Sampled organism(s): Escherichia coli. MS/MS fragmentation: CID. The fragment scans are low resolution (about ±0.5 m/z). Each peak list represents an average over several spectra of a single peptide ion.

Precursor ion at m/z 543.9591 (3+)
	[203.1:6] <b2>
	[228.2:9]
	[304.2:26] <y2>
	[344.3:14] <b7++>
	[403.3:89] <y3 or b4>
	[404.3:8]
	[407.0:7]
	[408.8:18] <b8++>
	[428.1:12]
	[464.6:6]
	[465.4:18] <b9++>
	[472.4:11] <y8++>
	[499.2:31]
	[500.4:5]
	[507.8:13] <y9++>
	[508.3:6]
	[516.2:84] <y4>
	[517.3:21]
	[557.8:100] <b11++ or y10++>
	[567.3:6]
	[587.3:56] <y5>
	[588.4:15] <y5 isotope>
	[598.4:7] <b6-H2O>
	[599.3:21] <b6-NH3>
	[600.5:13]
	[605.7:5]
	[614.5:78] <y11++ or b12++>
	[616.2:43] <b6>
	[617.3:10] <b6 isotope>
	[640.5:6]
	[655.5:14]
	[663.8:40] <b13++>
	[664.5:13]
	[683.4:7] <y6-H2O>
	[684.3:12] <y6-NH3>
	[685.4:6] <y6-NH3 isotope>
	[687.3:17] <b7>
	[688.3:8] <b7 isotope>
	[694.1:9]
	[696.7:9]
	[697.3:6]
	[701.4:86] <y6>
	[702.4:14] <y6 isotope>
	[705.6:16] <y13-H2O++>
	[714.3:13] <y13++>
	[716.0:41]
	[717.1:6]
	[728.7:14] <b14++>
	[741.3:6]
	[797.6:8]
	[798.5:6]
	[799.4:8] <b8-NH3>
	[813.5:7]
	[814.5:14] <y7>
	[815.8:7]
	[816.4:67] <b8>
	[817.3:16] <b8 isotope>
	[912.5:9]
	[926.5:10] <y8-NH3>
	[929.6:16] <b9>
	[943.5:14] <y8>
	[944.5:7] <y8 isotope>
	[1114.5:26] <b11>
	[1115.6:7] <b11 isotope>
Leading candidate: MAVTNVAELNALVER - 99%
Chemical formula: C69H120N20O23S
Share of listed intensity explained: 79%
Organism: Escherichia coli